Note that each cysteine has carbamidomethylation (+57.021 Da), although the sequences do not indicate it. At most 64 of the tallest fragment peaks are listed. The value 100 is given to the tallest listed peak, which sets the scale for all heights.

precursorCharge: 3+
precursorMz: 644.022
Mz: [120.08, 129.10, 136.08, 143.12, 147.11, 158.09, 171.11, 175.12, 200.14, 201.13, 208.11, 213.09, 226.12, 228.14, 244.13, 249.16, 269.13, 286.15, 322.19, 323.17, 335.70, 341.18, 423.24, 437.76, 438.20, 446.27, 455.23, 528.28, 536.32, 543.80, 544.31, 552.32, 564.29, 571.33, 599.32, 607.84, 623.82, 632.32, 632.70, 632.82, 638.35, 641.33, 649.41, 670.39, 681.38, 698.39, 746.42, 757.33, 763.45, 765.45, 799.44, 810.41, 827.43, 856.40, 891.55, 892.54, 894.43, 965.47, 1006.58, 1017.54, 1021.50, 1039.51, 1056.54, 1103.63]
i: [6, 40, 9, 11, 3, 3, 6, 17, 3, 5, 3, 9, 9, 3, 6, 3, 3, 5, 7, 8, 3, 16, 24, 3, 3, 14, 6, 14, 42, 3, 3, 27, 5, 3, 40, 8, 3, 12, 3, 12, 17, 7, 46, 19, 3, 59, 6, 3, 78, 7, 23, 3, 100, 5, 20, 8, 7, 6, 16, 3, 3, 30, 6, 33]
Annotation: 827.43: b7, 763.45: y6, 698.39: b6, 649.41: y5, 536.32: y4, 599.32: b5, 1103.63: y9, 1039.51: b9, 552.32: y9 2+, 423.24: y3, 799.44: a7, 891.55: y7, 670.39: a6, 175.12: y1, 638.35: precursor-NH3 3+, 341.18: b6-NH3 2+, 1006.58: y8, 446.27: y7 2+, 528.28: b4, 632.82: b11-NH3 2+, 632.32: b11-H2O 2+, 143.12: AV-CO internal, 213.09: PD internal, 607.84: y10-H2O 2+, 641.33: b11 2+, 322.19: y2, 244.13: DK internal, 120.08: imm(F), 746.42: y6-NH3, 171.11: AV internal, 455.23: PDKN internal, 286.15: b2, 810.41: b7-NH3, 544.31: y9-NH3 2+ isotope, 1021.50: b9-H2O, 543.80: y9-NH3 2+, 437.76: y7-NH3 2+, 269.13: b2-NH3, 228.14: NL internal, 200.14: NL-CO internal, 571.33: a5, 158.09: y1-NH3
Match: ERIEAVEPDKNLITFR
Estimated confidence: confident, 99%
Also possible: none found
Formula: C85H140N24O27 | Intensity explained: 84% | Backbone bonds with an ion: 13 of 15 | Neutral mass: 1929.044 Da

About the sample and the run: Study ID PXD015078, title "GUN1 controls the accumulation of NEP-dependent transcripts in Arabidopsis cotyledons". The sample under study is from Arabidopsis thaliana. Sample conditions: strain: Col-0; genotype: wild type; material: seedlings (cotyledons); treatment: lincomycin; time: 6 days after sowing; extract: soluble protein fraction. The proteins were cleaved with trypsin. Instrument = Q Exactive.